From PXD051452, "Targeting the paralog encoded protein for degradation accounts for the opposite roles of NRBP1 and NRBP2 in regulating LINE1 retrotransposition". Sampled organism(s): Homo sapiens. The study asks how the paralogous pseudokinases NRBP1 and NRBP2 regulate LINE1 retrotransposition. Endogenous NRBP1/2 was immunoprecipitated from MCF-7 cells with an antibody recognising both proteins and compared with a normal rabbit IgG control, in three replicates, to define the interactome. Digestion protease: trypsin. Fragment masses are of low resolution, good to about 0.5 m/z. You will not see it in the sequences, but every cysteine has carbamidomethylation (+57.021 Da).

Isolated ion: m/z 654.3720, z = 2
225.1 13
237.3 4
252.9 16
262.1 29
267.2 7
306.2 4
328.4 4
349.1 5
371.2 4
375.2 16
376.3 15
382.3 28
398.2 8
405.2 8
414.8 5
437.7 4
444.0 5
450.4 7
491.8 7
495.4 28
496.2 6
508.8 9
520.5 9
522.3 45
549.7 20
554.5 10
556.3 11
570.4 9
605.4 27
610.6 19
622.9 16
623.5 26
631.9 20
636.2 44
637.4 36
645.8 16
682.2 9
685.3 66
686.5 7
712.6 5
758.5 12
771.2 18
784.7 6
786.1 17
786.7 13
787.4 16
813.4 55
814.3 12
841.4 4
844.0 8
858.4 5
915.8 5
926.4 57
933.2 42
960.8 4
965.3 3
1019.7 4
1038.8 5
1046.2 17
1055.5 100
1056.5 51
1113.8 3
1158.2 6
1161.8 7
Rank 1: (+26.02)-LLELQYFISR (confidence 0.85)
Theoretical neutral mass: 1306.7285 Da
Mass error: +0.7 ppm
Intensity explained: 52%
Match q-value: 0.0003
Source protein: Golgi apparatus protein 1 (GLG1, Q92896)
Protein positions: 546-555
Taxon: Homo sapiens
Measured neutral mass: 1306.729 Da
Order taken from the database: L1-L2, S9-R10
Fragment annotation: a2 at 225.1, y2 at 262.1, y3 at 375.2, b3 at 382.3, b4 at 495.4, b4 isotope at 496.2, y4 at 522.3, b5-H2O at 605.4, b5 at 623.5, y5 at 685.3, y5 isotope at 686.5, y6 at 813.4, y6 isotope at 814.3, y7 at 926.4, y8 at 1055.5, y8 isotope at 1056.5